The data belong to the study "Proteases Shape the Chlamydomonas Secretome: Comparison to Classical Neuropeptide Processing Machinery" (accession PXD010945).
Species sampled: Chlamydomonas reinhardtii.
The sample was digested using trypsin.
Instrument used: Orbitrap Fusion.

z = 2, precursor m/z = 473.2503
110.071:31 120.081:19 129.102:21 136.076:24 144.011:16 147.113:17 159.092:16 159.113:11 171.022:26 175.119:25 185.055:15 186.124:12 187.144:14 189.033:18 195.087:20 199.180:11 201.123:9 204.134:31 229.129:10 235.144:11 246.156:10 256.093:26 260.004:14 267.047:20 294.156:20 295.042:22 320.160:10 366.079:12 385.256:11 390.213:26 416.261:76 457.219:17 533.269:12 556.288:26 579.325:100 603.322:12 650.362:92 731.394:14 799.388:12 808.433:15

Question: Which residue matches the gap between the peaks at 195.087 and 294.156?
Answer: The residue matching the gap of 99.069 is valine (V), residue mass 99.068.

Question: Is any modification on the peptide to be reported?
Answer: The answer is no.

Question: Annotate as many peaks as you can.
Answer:
  147.11 y1 +K
  204.13 y2 +G
  390.21 y3 +W
  808.43 y7
  195.09 b2 +HG
  294.16 b3 +V
  457.22 b4 +Y
  556.29 b5 +V
  799.39 b7 +WG
  129.10 y1-H2O
  186.12 y2-H2O
  320.16 internal-GVY
  110.07 immonium H
  136.08 immonium Y
  159.09 immonium W

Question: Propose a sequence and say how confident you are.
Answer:
1. HGVYVWGK (99%)

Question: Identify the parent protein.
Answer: Probable bifunctional methylthioribulose-1-phosphate dehydratase/enolase-phosphatase E1 (CHLRE_01g016528v5, A0A2K3E5R9), residues 181 to 188.